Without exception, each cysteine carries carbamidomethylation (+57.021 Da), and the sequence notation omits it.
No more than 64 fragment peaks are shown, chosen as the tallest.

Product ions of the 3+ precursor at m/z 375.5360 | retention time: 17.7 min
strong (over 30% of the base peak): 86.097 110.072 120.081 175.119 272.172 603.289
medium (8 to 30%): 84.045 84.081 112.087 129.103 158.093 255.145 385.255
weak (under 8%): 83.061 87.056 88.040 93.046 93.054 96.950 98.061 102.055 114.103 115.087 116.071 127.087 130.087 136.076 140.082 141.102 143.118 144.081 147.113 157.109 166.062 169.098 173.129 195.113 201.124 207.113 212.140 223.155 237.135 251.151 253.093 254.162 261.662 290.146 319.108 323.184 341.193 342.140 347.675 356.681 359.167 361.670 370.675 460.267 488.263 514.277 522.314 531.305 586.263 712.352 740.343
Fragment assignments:
* 86.097 = imm. L/I
* 88.040 = imm. D
* 110.072 = imm. H
* 112.087 = imm. R-17
* 120.081 = imm. F
* 157.109 = y1-18
* 158.093 = y1-17
* 175.119 = y1
* 223.155 = int HI-28
* 237.135 = b2-17
* 251.151 = int HI
* 253.093 = int DH
* 254.162 = b2
* 255.145 = y2-17
* 261.662 = y4(2+)
* 272.172 = y2
* 323.184 = b3-18
* 341.193 = b3
* 361.670 = b6-18(2+)
* 370.675 = b6(2+)
* 385.255 = y3
* 460.267 = a4
* 488.263 = b4
* 522.314 = y4
* 586.263 = b5-17
* 603.289 = b5
* 712.352 = a6
* 740.343 = b6
First choice: RPSFDHIPR
Estimated confidence: very high, 99%
Close rivals: -
PTMs: none; Precursor mass error: -2.2 ppm; Intensity explained: 72%; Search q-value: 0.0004; Neutral mass: 1123.586 Da; Order taken from the database: R1-P2

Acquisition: Digestion was done with trypsin. Frag. method: HCD.